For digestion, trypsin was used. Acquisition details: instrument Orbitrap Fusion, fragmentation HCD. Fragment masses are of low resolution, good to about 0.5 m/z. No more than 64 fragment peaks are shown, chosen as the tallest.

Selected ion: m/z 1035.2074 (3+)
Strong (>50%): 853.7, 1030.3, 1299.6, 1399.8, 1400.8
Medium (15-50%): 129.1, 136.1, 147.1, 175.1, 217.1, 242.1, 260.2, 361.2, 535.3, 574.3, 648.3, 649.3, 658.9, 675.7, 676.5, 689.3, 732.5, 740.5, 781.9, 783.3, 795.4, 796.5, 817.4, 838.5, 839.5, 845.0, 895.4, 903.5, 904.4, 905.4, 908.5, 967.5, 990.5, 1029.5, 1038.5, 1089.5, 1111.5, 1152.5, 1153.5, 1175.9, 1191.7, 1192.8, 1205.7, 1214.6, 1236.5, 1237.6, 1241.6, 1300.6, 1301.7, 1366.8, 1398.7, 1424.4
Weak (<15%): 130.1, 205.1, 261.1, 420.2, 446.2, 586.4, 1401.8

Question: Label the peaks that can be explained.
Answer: 147.1 = y1, 260.2 = y2, 574.3 = y5, 838.5 = y7, 967.5 = y8, 1038.5 = y9, 1152.5 = y10, 1299.6 = y11, 1398.7 = y12, 1424.4 = y24++, 420.2 = b4, 535.3 = b5, 648.3 = b6, 795.4 = b7, 908.5 = b8, 853.7 = b15++, 242.1 = y2-H2O, 129.1 = y1-H2O or b3++, 1029.5 = p-H2O+++, 136.1 = immonium Y, 649.3 = b6 isotope, 1153.5 = y10 isotope, 1300.6 = y11 isotope

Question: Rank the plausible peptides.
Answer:
1) KGAYDIFLNAKEQNIVFNAETYSNLIK | very strong

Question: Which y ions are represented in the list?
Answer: y1, y2, y5, y7, y8, y9, y10, y11, y12 and y24.